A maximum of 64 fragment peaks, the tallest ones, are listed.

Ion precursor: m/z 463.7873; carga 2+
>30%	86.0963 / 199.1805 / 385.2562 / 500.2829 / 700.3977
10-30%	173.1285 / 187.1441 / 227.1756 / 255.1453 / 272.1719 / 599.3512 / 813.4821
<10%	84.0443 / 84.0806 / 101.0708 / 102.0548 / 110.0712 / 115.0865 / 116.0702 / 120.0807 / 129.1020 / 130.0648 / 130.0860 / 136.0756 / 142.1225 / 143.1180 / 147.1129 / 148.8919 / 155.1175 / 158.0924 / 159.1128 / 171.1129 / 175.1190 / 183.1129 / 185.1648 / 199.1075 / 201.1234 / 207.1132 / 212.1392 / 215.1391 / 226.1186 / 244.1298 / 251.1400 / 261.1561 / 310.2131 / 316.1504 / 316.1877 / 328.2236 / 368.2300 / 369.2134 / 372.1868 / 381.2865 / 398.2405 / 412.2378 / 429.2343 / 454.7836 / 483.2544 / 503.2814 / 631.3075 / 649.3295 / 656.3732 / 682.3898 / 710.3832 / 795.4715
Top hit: LLTVDLPR
Confidence in the match: 0.99
Other possibilities: none found
Modifications: none
Formula: C42H75N11O12
Monoisotopic mass: 925.5597 Da
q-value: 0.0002
Neutral mass: 925.560 Da
Labelled peaks:
86.0963: imm L/I
158.0924: y1-NH3
173.1285: internal TV-CO
175.1190: y1
183.1129: internal TV-H2O
187.1441: internal LT-CO
199.1805: a2
201.1234: internal TV
215.1391: internal LT
227.1756: b2
255.1453: y2-NH3
272.1719: y2
310.2131: b3-H2O
316.1504: internal TVD
328.2236: b3
368.2300: y3-NH3
385.2562: y3
398.2405: y7-H2O(2+)
429.2343: internal LTVD
454.7836: precursor-H2O(2+)
483.2544: y4-NH3
500.2829: y4
599.3512: y5
682.3898: y6-H2O
700.3977: y6
795.4715: y7-H2O
813.4821: y7

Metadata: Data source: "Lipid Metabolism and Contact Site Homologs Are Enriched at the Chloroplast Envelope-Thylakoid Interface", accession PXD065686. Sample: Lathyrus oleraceus. Protein digestion was performed with trypsin. Spectra were acquired on Orbitrap Eclipse.